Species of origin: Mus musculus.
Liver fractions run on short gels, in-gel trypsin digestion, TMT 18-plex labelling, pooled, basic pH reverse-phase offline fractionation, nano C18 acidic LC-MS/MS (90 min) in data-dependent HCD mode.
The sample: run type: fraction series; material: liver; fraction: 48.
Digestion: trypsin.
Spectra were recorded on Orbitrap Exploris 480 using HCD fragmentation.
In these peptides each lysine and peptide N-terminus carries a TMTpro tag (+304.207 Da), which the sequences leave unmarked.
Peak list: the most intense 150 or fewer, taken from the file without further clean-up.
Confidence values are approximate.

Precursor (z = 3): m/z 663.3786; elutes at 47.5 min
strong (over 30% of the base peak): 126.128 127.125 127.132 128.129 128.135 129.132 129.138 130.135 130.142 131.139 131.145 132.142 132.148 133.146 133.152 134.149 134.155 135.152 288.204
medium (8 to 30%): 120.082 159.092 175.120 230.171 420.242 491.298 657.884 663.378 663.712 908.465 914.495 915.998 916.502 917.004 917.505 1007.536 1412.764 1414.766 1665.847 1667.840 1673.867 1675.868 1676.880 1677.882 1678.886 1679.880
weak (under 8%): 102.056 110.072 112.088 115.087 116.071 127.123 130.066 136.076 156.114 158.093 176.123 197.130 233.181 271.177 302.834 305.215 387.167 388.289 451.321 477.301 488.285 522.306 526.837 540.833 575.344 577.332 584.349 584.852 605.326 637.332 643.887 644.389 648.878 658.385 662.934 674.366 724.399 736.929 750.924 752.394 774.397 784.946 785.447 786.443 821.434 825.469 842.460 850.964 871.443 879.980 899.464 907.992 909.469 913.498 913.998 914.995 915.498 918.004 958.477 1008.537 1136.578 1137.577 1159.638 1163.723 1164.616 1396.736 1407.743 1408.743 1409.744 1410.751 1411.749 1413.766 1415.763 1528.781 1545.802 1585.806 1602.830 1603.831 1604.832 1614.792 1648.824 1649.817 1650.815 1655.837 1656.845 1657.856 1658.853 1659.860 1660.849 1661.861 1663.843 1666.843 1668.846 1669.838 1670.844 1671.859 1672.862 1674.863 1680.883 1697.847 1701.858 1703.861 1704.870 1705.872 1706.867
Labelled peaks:
- 102.06: imm. E
- 112.09: imm. R-NH3
- 120.08: imm. F
- 126.13: tag reporter
- 127.12: tag reporter
- 127.13: tag reporter
- 127.13: tag reporter
- 128.13: tag reporter
- 128.14: tag reporter
- 129.13: tag reporter
- 129.14: tag reporter
- 130.14: tag reporter
- 130.14: tag reporter
- 131.14: tag reporter
- 131.15: tag reporter
- 132.14: tag reporter
- 132.15: tag reporter
- 133.15: tag reporter
- 133.15: tag reporter
- 134.15: tag reporter
- 134.16: tag reporter
- 135.15: tag reporter
- 158.09: y1-NH3
- 159.09: imm. W
- 175.12: y1
- 176.12: y1 13C
- 271.18: y2-NH3
- 288.20: y2
- 305.22: tag ion
- 387.17: internal-WAE
- 420.24: b1
- 488.29: y4
- 491.30: b3 2+
- 540.83: b4 2+
- 575.34: b5-H2O 2+
- 584.35: b5 2+
- 584.85: b5 2+ 13C
- 648.88: b6-H2O 2+
- 657.88: b6 2+
- 658.39: b6 2+ 13C
- 663.38: prec 3+
- 663.71: prec 3+ 13C
- 674.37: y5
- 750.92: b7 2+
- 784.95: y10 2+
- 785.45: y10 2+ 13C
- 786.44: b8 2+
- 821.43: y6
- 850.96: b9 2+
- 908.47: y7
- 909.47: y7 13C
- 1007.54: y8
- 1008.54: y8 13C
- 1136.58: y9
- 1137.58: y9 13C
Possible peptides:
1. DKEVSFWAELR, secure
Modified residues: only the fixed ones; Calculated mass: 1987.1024 Da; Precursor error: +5.8 ppm; Backbone bonds with an ion: 10 of 10; Protein: Carboxylesterase 1D (Ces1d, Q8VCT4); Position in protein: 539-549; Observed mass: 1987.114 Da; Order not fixed by the main ion series: none
Looks chimeric with: NGEFFMSPHDFVTR, charge 3, m/z 663.33; its peaks: y4 522.31, b3 605.33, y5 637.33, b4 752.39, y6 774.40, y7 871.44, b5 899.46, y8 958.48